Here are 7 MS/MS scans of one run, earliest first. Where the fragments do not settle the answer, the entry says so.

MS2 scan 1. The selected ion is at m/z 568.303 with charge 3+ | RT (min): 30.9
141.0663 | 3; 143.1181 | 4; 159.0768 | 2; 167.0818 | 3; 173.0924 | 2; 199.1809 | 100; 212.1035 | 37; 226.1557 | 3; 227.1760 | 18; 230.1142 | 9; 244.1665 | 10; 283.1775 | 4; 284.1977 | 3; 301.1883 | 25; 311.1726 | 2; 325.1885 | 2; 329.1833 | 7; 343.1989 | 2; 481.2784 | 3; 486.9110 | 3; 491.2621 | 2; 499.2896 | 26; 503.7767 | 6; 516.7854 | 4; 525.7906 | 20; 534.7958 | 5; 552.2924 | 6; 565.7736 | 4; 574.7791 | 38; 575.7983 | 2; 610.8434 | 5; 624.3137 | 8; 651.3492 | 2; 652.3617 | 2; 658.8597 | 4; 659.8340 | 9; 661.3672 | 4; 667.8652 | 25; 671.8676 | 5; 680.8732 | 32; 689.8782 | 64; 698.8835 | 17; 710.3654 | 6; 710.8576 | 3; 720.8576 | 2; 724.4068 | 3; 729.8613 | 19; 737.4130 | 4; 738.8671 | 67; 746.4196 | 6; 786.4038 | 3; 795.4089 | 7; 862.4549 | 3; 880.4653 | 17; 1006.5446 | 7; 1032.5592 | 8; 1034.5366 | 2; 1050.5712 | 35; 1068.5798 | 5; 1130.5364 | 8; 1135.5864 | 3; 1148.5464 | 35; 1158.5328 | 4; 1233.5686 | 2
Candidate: LIGTAVPQRTS[+79.9663]PTGPK
ID confidence: probable
Also possible: LIGTAVPQRT[+79.9663]SPTGPK (outside chance)
PTMs: phosphorylation on S11 | Molecular formula: C71H124N21O25P | Calculated monoisotopic mass: 1701.8815 Da | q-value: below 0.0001 | Protein's organism: Mus musculus
Fragment matches (best match):
141.0663 | 3 = int GT-H2O; 143.1181 | 4 = unknown; 159.0768 | 2 = int GT; 167.0818 | 3 = unknown; 173.0924 | 2 = int TA; 199.1809 | 100 = a2; 212.1035 | 37 = int GTA-H2O; 226.1557 | 3 = y2-H2O; 227.1760 | 18 = b2; 230.1142 | 9 = int GTA; 244.1665 | 10 = y2; 283.1775 | 4 = y3-H2O; 284.1977 | 3 = b3; 301.1883 | 25 = y3; 311.1726 | 2 = unknown; 325.1885 | 2 = int VPQ; 329.1833 | 7 = int GTAV; 343.1989 | 2 = int IGTA; 481.2784 | 3 = y5-H2O; 486.9110 | 3 = unknown; 491.2621 | 2 = unknown; 499.2896 | 26 = y5; 503.7767 | 6 = unknown; 516.7854 | 4 = unknown; 525.7906 | 20 = y10-H3PO4++; 534.7958 | 5 = unknown; 552.2924 | 6 = unknown; 565.7736 | 4 = y10-H2O++; 574.7791 | 38 = y10++; 575.7983 | 2 = unknown; 610.8434 | 5 = y12-H3PO4++; 624.3137 | 8 = y11++; 651.3492 | 2 = unknown; 652.3617 | 2 = unknown; 658.8597 | 4 = unknown; 659.8340 | 9 = y12++; 661.3672 | 4 = y13-H3PO4++; 667.8652 | 25 = unknown; 671.8676 | 5 = unknown; 680.8732 | 32 = unknown; 689.8782 | 64 = y14-H3PO4++; 698.8835 | 17 = unknown; 710.3654 | 6 = unknown; 710.8576 | 3 = unknown; 720.8576 | 2 = unknown; 724.4068 | 3 = unknown; 729.8613 | 19 = y14-H2O++; 737.4130 | 4 = unknown; 738.8671 | 67 = y14++; 746.4196 | 6 = y15-H3PO4++; 786.4038 | 3 = y15-H2O++; 795.4089 | 7 = y15++; 862.4549 | 3 = unknown; 880.4653 | 17 = unknown; 1006.5446 | 7 = unknown; 1032.5592 | 8 = unknown; 1034.5366 | 2 = unknown; 1050.5712 | 35 = y10-H3PO4; 1068.5798 | 5 = unknown; 1130.5364 | 8 = y10-H2O; 1135.5864 | 3 = unknown; 1148.5464 | 35 = y10; 1158.5328 | 4 = unknown; 1233.5686 | 2 = unknown

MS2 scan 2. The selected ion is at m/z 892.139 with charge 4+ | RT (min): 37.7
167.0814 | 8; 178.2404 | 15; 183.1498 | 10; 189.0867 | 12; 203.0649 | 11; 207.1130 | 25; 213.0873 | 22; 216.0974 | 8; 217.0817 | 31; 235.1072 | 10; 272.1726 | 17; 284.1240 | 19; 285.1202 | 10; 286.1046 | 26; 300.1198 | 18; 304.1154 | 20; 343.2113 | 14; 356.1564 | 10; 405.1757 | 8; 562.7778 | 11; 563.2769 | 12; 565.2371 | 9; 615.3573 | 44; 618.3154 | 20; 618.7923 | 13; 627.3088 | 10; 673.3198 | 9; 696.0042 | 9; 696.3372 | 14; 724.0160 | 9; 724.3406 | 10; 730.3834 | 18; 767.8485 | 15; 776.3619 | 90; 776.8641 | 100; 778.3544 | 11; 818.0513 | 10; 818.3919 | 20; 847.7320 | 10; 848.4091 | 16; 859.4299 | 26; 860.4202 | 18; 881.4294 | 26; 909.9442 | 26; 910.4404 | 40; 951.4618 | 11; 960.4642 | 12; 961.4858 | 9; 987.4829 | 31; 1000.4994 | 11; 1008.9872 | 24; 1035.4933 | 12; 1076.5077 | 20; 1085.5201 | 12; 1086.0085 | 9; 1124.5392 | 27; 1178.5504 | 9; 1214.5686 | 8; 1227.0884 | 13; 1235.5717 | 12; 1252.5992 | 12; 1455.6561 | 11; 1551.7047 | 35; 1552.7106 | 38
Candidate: TDSFSNTASS[+79.9663]PDATSPTGPLPSDQHQEDSGKAPR
ID confidence: outside chance
Also possible: TDSFSNTASSPDATS[+79.9663]PTGPLPSDQHQEDSGKAPR (outside chance); TDSFSNTAS[+79.9663]SPDATSPTGPLPSDQHQEDSGKAPR (outside chance); TDSFS[+79.9663]NTASSPDATSPTGPLPSDQHQEDSGKAPR (outside chance)
Fragment matches (best match):
167.0814 | 8 = unknown; 178.2404 | 15 = unknown; 183.1498 | 10 = unknown; 189.0867 | 12 = a2; 203.0649 | 11 = int DS; 207.1130 | 25 = int SF-CO; 213.0873 | 22 = int PD; 216.0974 | 8 = int NT; 217.0817 | 31 = b2; 235.1072 | 10 = int SF; 272.1726 | 17 = y2; 284.1240 | 19 = int PDA; 285.1202 | 10 = unknown; 286.1046 | 26 = b3-H2O; 300.1198 | 18 = int PSD; 304.1154 | 20 = b3; 343.2113 | 14 = y3; 356.1564 | 10 = unknown; 405.1757 | 8 = unknown; 562.7778 | 11 = y10++; 563.2769 | 12 = y10++ M+1; 565.2371 | 9 = int PSDQH; 615.3573 | 44 = y6; 618.3154 | 20 = unknown; 618.7923 | 13 = unknown; 627.3088 | 10 = unknown; 673.3198 | 9 = unknown; 696.0042 | 9 = unknown; 696.3372 | 14 = unknown; 724.0160 | 9 = unknown; 724.3406 | 10 = unknown; 730.3834 | 18 = y7; 767.8485 | 15 = y14-NH3++; 776.3619 | 90 = y14++; 776.8641 | 100 = y14++ M+1; 778.3544 | 11 = unknown; 818.0513 | 10 = unknown; 818.3919 | 20 = unknown; 847.7320 | 10 = unknown; 848.4091 | 16 = unknown; 859.4299 | 26 = y8; 860.4202 | 18 = unknown; 881.4294 | 26 = y16++; 909.9442 | 26 = y17++; 910.4404 | 40 = y17++ M+1; 951.4618 | 11 = y18-H2O++; 960.4642 | 12 = y18++; 961.4858 | 9 = unknown; 987.4829 | 31 = y9; 1000.4994 | 11 = unknown; 1008.9872 | 24 = y19++; 1035.4933 | 12 = unknown; 1076.5077 | 20 = unknown; 1085.5201 | 12 = unknown; 1086.0085 | 9 = unknown; 1124.5392 | 27 = y10; 1178.5504 | 9 = unknown; 1214.5686 | 8 = unknown; 1227.0884 | 13 = unknown; 1235.5717 | 12 = y11-NH3; 1252.5992 | 12 = y11; 1455.6561 | 11 = unknown; 1551.7047 | 35 = y14; 1552.7106 | 38 = y14 M+1

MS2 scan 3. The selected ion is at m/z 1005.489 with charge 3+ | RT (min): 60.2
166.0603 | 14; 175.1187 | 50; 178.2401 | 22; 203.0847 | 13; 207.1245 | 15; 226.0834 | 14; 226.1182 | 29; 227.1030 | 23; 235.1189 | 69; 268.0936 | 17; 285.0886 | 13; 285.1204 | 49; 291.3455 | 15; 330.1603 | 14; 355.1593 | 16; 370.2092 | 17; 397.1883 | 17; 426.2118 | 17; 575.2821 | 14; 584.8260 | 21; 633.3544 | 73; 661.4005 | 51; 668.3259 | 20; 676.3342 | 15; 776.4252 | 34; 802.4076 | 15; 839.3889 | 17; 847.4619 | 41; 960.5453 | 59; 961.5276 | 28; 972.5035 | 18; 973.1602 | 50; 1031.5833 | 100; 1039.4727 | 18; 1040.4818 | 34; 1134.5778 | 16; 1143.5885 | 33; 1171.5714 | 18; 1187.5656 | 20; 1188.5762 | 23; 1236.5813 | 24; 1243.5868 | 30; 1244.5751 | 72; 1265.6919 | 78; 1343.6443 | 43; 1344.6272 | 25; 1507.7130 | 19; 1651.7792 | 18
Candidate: S[+79.9663]QSLPHSATVTLSGTSDPHALADSALSKR
ID confidence: uncertain
Also possible: SQS[+79.9663]LPHSATVTLSGTSDPHALADSALSKR (outside chance); SQSLPHS[+79.9663]ATVTLSGTSDPHALADSALSKR (outside chance)
Fragment matches (best match):
166.0603 | 14 = unknown; 175.1187 | 50 = y1; 178.2401 | 22 = unknown; 203.0847 | 13 = unknown; 207.1245 | 15 = int PH-CO; 226.0834 | 14 = unknown; 226.1182 | 29 = unknown; 227.1030 | 23 = unknown; 235.1189 | 69 = int PH; 268.0936 | 17 = unknown; 285.0886 | 13 = unknown; 285.1204 | 49 = b3-H3PO4; 291.3455 | 15 = unknown; 330.1603 | 14 = unknown; 355.1593 | 16 = unknown; 370.2092 | 17 = unknown; 397.1883 | 17 = unknown; 426.2118 | 17 = unknown; 575.2821 | 14 = unknown; 584.8260 | 21 = y11++; 633.3544 | 73 = y12++; 661.4005 | 51 = y6; 668.3259 | 20 = unknown; 676.3342 | 15 = unknown; 776.4252 | 34 = y7; 802.4076 | 15 = unknown; 839.3889 | 17 = unknown; 847.4619 | 41 = y8; 960.5453 | 59 = y9; 961.5276 | 28 = unknown; 972.5035 | 18 = unknown; 973.1602 | 50 = unknown; 1031.5833 | 100 = y10; 1039.4727 | 18 = unknown; 1040.4818 | 34 = unknown; 1134.5778 | 16 = y23-NH3++; 1143.5885 | 33 = unknown; 1171.5714 | 18 = unknown; 1187.5656 | 20 = unknown; 1188.5762 | 23 = unknown; 1236.5813 | 24 = unknown; 1243.5868 | 30 = unknown; 1244.5751 | 72 = unknown; 1265.6919 | 78 = y12; 1343.6443 | 43 = unknown; 1344.6272 | 25 = unknown; 1507.7130 | 19 = unknown; 1651.7792 | 18 = b17-H3PO4

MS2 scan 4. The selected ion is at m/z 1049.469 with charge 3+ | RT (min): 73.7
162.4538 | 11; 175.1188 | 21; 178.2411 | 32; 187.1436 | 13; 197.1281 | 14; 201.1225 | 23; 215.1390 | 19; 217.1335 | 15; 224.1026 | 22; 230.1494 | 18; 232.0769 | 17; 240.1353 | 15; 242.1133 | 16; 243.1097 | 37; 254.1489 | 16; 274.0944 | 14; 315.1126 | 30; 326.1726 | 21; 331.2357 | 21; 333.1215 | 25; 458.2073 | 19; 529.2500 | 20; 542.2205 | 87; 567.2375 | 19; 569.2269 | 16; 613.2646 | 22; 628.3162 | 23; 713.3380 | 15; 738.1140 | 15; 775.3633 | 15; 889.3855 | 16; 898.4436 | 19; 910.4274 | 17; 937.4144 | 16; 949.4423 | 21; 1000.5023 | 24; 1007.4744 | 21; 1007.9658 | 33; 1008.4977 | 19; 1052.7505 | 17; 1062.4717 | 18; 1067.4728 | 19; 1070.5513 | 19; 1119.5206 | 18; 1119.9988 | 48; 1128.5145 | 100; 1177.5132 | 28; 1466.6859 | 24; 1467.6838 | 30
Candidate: AC[+57.0215]TLTVFPPEENPGS[+79.9663]PSRESPLSAPSDHS
ID confidence: favoured
Also possible: AC[+57.0215]TLTVFPPEENPGSPSRES[+79.9663]PLSAPSDHS (outside chance)
Protein's organism: Mus musculus
Fragment matches (best match):
162.4538 | 11 = unknown; 175.1188 | 21 = unknown; 178.2411 | 32 = unknown; 187.1436 | 13 = unknown; 197.1281 | 14 = unknown; 201.1225 | 23 = unknown; 215.1390 | 19 = unknown; 217.1335 | 15 = unknown; 224.1026 | 22 = unknown; 230.1494 | 18 = unknown; 232.0769 | 17 = b2; 240.1353 | 15 = unknown; 242.1133 | 16 = unknown; 243.1097 | 37 = y2; 254.1489 | 16 = unknown; 274.0944 | 14 = unknown; 315.1126 | 30 = b3-H2O; 326.1726 | 21 = unknown; 331.2357 | 21 = unknown; 333.1215 | 25 = b3; 458.2073 | 19 = unknown; 529.2500 | 20 = b5-H2O; 542.2205 | 87 = y5; 567.2375 | 19 = unknown; 569.2269 | 16 = unknown; 613.2646 | 22 = y6; 628.3162 | 23 = b6-H2O; 713.3380 | 15 = unknown; 738.1140 | 15 = unknown; 775.3633 | 15 = unknown; 889.3855 | 16 = unknown; 898.4436 | 19 = unknown; 910.4274 | 17 = y9; 937.4144 | 16 = unknown; 949.4423 | 21 = unknown; 1000.5023 | 24 = unknown; 1007.4744 | 21 = unknown; 1007.9658 | 33 = unknown; 1008.4977 | 19 = unknown; 1052.7505 | 17 = unknown; 1062.4717 | 18 = unknown; 1067.4728 | 19 = unknown; 1070.5513 | 19 = unknown; 1119.5206 | 18 = unknown; 1119.9988 | 48 = unknown; 1128.5145 | 100 = y22-H3PO4++; 1177.5132 | 28 = y22++; 1466.6859 | 24 = y14; 1467.6838 | 30 = y14 M+1

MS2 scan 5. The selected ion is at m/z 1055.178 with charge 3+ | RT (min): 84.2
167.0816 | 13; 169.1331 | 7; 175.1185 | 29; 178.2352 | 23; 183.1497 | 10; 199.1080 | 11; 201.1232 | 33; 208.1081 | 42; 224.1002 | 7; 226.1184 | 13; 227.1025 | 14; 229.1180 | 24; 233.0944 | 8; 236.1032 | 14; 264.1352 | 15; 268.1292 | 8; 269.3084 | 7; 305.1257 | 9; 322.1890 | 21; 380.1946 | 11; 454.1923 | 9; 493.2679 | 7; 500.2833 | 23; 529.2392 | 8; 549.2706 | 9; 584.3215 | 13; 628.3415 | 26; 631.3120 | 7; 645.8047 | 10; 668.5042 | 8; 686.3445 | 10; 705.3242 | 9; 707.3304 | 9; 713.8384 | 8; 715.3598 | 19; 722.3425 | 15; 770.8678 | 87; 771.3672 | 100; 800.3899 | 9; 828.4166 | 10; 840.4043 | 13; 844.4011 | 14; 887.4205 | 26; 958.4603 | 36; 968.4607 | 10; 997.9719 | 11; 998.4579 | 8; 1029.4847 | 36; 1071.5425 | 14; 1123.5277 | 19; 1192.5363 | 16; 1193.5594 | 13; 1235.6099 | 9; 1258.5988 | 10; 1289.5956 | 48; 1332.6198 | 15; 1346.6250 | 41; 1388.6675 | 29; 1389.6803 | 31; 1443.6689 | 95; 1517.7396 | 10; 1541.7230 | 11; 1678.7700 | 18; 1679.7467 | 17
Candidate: TMAT[+79.9663]AALAASPAPVSNLQGPYLASGDQPLDR
ID confidence: uncertain
Also possible: TMATAALAAS[+79.9663]PAPVSNLQGPYLASGDQPLDR (outside chance); T[+79.9663]MATAALAASPAPVSNLQGPYLASGDQPLDR (outside chance)
Protein's organism: Mus musculus
Fragment matches (best match):
167.0816 | 13 = unknown; 169.1331 | 7 = unknown; 175.1185 | 29 = y1; 178.2352 | 23 = unknown; 183.1497 | 10 = unknown; 199.1080 | 11 = unknown; 201.1232 | 33 = unknown; 208.1081 | 42 = unknown; 224.1002 | 7 = unknown; 226.1184 | 13 = unknown; 227.1025 | 14 = unknown; 229.1180 | 24 = unknown; 233.0944 | 8 = b2; 236.1032 | 14 = unknown; 264.1352 | 15 = unknown; 268.1292 | 8 = unknown; 269.3084 | 7 = unknown; 305.1257 | 9 = unknown; 322.1890 | 21 = unknown; 380.1946 | 11 = unknown; 454.1923 | 9 = unknown; 493.2679 | 7 = unknown; 500.2833 | 23 = y4; 529.2392 | 8 = b6-H3PO4; 549.2706 | 9 = unknown; 584.3215 | 13 = unknown; 628.3415 | 26 = y5; 631.3120 | 7 = unknown; 645.8047 | 10 = unknown; 668.5042 | 8 = unknown; 686.3445 | 10 = unknown; 705.3242 | 9 = unknown; 707.3304 | 9 = unknown; 713.8384 | 8 = unknown; 715.3598 | 19 = unknown; 722.3425 | 15 = unknown; 770.8678 | 87 = unknown; 771.3672 | 100 = unknown; 800.3899 | 9 = y7; 828.4166 | 10 = unknown; 840.4043 | 13 = unknown; 844.4011 | 14 = unknown; 887.4205 | 26 = y8; 958.4603 | 36 = y9; 968.4607 | 10 = unknown; 997.9719 | 11 = unknown; 998.4579 | 8 = unknown; 1029.4847 | 36 = unknown; 1071.5425 | 14 = y10; 1123.5277 | 19 = unknown; 1192.5363 | 16 = unknown; 1193.5594 | 13 = unknown; 1235.6099 | 9 = unknown; 1258.5988 | 10 = unknown; 1289.5956 | 48 = unknown; 1332.6198 | 15 = unknown; 1346.6250 | 41 = unknown; 1388.6675 | 29 = y13; 1389.6803 | 31 = y13 M+1; 1443.6689 | 95 = unknown; 1517.7396 | 10 = unknown; 1541.7230 | 11 = unknown; 1678.7700 | 18 = unknown; 1679.7467 | 17 = unknown

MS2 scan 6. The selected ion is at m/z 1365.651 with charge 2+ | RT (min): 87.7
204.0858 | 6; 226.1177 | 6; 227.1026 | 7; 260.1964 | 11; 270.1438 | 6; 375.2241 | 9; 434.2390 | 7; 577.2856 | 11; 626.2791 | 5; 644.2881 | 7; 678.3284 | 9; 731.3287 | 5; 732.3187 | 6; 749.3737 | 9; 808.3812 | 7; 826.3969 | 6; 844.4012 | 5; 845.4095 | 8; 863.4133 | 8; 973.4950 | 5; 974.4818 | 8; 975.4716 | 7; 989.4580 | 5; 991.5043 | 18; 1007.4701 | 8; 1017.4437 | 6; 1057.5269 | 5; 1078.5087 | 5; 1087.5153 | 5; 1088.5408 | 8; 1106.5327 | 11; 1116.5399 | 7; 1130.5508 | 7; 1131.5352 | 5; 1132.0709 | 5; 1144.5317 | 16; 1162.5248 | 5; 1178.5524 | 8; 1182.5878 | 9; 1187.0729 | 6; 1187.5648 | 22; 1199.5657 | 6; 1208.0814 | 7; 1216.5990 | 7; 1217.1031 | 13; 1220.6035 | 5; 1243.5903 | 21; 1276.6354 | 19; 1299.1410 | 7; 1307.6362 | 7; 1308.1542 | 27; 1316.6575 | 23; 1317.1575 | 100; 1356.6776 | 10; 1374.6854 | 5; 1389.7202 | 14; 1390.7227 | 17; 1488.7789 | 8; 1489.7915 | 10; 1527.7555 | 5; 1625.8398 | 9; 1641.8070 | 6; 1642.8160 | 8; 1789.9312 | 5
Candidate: SLS[+79.9663]TSGESLYHVLGLDKNATSDDIK
ID confidence: outside chance
Also possible: SLSTSGES[+79.9663]LYHVLGLDKNATSDDIK (outside chance); SLSTS[+79.9663]GESLYHVLGLDKNATSDDIK (outside chance); SLST[+79.9663]SGESLYHVLGLDKNATSDDIK (outside chance)
Protein's organism: Mus musculus
Fragment matches (best match):
204.0858 | 6 = unknown; 226.1177 | 6 = unknown; 227.1026 | 7 = unknown; 260.1964 | 11 = y2; 270.1438 | 6 = b3-H3PO4; 375.2241 | 9 = y3; 434.2390 | 7 = unknown; 577.2856 | 11 = y5; 626.2791 | 5 = unknown; 644.2881 | 7 = b7-H3PO4; 678.3284 | 9 = y6; 731.3287 | 5 = b8-H3PO4; 732.3187 | 6 = unknown; 749.3737 | 9 = y7; 808.3812 | 7 = unknown; 826.3969 | 6 = unknown; 844.4012 | 5 = b9-H3PO4; 845.4095 | 8 = y8-H2O; 863.4133 | 8 = y8; 973.4950 | 5 = y9-H2O; 974.4818 | 8 = y9-NH3; 975.4716 | 7 = unknown; 989.4580 | 5 = unknown; 991.5043 | 18 = y9; 1007.4701 | 8 = b10-H3PO4; 1017.4437 | 6 = unknown; 1057.5269 | 5 = unknown; 1078.5087 | 5 = unknown; 1087.5153 | 5 = unknown; 1088.5408 | 8 = unknown; 1106.5327 | 11 = y10; 1116.5399 | 7 = unknown; 1130.5508 | 7 = unknown; 1131.5352 | 5 = unknown; 1132.0709 | 5 = unknown; 1144.5317 | 16 = b11-H3PO4; 1162.5248 | 5 = unknown; 1178.5524 | 8 = b22++; 1182.5878 | 9 = unknown; 1187.0729 | 6 = b23-H3PO4++; 1187.5648 | 22 = unknown; 1199.5657 | 6 = unknown; 1208.0814 | 7 = unknown; 1216.5990 | 7 = y23-H3PO4++; 1217.1031 | 13 = y23-H3PO4++ M+1; 1220.6035 | 5 = unknown; 1243.5903 | 21 = b12-H3PO4; 1276.6354 | 19 = y12; 1299.1410 | 7 = unknown; 1307.6362 | 7 = unknown; 1308.1542 | 27 = unknown; 1316.6575 | 23 = parent-H3PO4++; 1317.1575 | 100 = unknown; 1356.6776 | 10 = b13-H3PO4; 1374.6854 | 5 = unknown; 1389.7202 | 14 = y13; 1390.7227 | 17 = y13 M+1; 1488.7789 | 8 = y14; 1489.7915 | 10 = y14 M+1; 1527.7555 | 5 = unknown; 1625.8398 | 9 = y15; 1641.8070 | 6 = b16-H3PO4; 1642.8160 | 8 = b16-H3PO4 M+1; 1789.9312 | 5 = unknown

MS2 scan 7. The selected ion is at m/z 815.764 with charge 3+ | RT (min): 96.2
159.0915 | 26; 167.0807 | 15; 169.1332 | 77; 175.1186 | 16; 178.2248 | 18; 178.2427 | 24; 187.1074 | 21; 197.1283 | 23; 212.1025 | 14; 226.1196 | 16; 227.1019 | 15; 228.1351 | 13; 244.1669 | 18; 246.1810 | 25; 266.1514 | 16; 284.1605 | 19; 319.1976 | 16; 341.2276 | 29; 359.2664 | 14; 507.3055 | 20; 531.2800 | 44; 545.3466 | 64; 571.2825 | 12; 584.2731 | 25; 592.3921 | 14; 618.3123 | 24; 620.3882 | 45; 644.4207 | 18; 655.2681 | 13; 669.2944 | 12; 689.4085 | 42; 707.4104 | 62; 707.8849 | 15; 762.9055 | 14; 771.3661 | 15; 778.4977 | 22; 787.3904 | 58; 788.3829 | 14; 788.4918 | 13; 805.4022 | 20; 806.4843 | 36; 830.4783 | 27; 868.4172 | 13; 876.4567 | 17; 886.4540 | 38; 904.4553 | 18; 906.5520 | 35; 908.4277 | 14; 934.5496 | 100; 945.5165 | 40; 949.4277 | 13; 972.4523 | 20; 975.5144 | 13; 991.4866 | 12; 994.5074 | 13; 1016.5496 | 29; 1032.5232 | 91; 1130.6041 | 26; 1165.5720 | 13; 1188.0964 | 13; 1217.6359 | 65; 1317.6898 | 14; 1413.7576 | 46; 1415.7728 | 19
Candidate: ARLPS[+79.9663]LSVQPVSNADWVWLVK
ID confidence: secure
Also possible: none found
PTMs: phosphorylation on S5 | Molecular formula: C110H174N29O32P | Calculated monoisotopic mass: 2444.2617 Da | Protein's organism: Mus musculus
Fragment matches:
159.0915 | 26 = imm W; 167.0807 | 15 = unknown; 169.1332 | 77 = int PV-CO; 175.1186 | 16 = unknown; 178.2248 | 18 = unknown; 178.2427 | 24 = unknown; 187.1074 | 21 = int SV; 197.1283 | 23 = int PV; 212.1025 | 14 = unknown; 226.1196 | 16 = int QP; 227.1019 | 15 = unknown; 228.1351 | 13 = int VQ; 244.1669 | 18 = unknown; 246.1810 | 25 = y2; 266.1514 | 16 = int PVS-H2O; 284.1605 | 19 = int PVS; 319.1976 | 16 = unknown; 341.2276 | 29 = b3; 359.2664 | 14 = y3; 507.3055 | 20 = b5-H3PO4; 531.2800 | 44 = unknown; 545.3466 | 64 = y4; 571.2825 | 12 = unknown; 584.2731 | 25 = unknown; 592.3921 | 14 = unknown; 618.3123 | 24 = unknown; 620.3882 | 45 = b6-H3PO4; 644.4207 | 18 = y5; 655.2681 | 13 = unknown; 669.2944 | 12 = unknown; 689.4085 | 42 = unknown; 707.4104 | 62 = b7-H3PO4; 707.8849 | 15 = unknown; 762.9055 | 14 = y13-NH3++; 771.3661 | 15 = unknown; 778.4977 | 22 = unknown; 787.3904 | 58 = b7-H2O; 788.3829 | 14 = b7-NH3; 788.4918 | 13 = unknown; 805.4022 | 20 = b7; 806.4843 | 36 = b8-H3PO4; 830.4783 | 27 = y6; 868.4172 | 13 = unknown; 876.4567 | 17 = unknown; 886.4540 | 38 = b8-H2O; 904.4553 | 18 = b8; 906.5520 | 35 = unknown; 908.4277 | 14 = unknown; 934.5496 | 100 = b9-H3PO4; 945.5165 | 40 = y7; 949.4277 | 13 = unknown; 972.4523 | 20 = unknown; 975.5144 | 13 = unknown; 991.4866 | 12 = unknown; 994.5074 | 13 = unknown; 1016.5496 | 29 = y8; 1032.5232 | 91 = b9; 1130.6041 | 26 = y9; 1165.5720 | 13 = unknown; 1188.0964 | 13 = unknown; 1217.6359 | 65 = y10; 1317.6898 | 14 = unknown; 1413.7576 | 46 = y12; 1415.7728 | 19 = unknown

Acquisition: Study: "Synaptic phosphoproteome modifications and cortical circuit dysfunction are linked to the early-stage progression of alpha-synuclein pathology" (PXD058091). Organism(s): Mus musculus. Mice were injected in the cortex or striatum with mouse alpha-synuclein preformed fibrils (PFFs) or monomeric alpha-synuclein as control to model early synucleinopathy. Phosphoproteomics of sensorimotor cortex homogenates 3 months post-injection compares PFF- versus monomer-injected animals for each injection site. Conditions of this sample: strain: C57; material: sensorimotor cortex homogenate; treatment: alpha-synuclein preformed fibrils; time: 3 months post-injection; extract: phosphopeptide enrichment (PolyMAC). Cleavage enzyme: trypsin. Note that the data were acquired on Orbitrap Fusion Lumos with HCD fragmentation.